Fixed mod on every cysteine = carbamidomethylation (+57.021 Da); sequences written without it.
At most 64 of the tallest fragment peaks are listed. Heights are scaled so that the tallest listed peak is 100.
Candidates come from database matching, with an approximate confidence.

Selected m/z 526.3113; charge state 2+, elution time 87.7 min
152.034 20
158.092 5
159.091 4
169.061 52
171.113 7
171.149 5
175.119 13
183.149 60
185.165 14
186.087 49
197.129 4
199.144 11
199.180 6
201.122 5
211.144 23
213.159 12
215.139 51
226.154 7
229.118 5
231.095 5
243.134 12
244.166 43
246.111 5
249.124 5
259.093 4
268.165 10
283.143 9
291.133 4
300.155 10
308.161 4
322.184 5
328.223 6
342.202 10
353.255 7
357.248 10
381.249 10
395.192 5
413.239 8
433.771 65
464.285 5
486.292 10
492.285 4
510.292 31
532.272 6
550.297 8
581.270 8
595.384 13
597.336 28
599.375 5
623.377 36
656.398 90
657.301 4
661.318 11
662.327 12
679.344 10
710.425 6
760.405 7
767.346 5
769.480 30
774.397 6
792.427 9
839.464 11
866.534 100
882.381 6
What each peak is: 244.166: y2, 357.248: y3, 486.292: y4, 599.375: y5, 656.398: y6, 769.480: y7, 866.534: y8, 433.771: y8^2, 186.087: b2, 283.143: b3, 226.154: y2-H2O, 169.061: b2-NH3, 158.092: a2, 171.113: int. IG, 183.149: int. PI-CO, 211.144: int. PI, 215.139: int. IE-CO, 243.134: int. IE, 268.165: int. PIG, 300.155: int. GIE, 381.249: int. PIGI, 413.239: int. IGIE, 510.292: int. PIGIE, 623.377: int. PIGIEL
Likeliest peptide: GQPIGIELPK (99%)
PTMs: none
Theoretical neutral mass: 1050.6073 Da
Mass error: +0.7 ppm
Matched intensity: 70%
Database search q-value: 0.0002
Precursor neutral mass: 1050.608 Da

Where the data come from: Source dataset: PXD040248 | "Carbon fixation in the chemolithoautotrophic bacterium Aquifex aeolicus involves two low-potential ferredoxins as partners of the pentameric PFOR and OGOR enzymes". The biological source of the sample is Aquifex aeolicus. The sample: strain: VF5; material: cells; medium: SME mineral medium with thiosulfate under H2/CO2; time: late exponential phase; extract: total protein extract (5% SDS), S-Trap digestion. The sample was digested using trypsin. Recorded with HCD fragmentation (instrument: Q Exactive).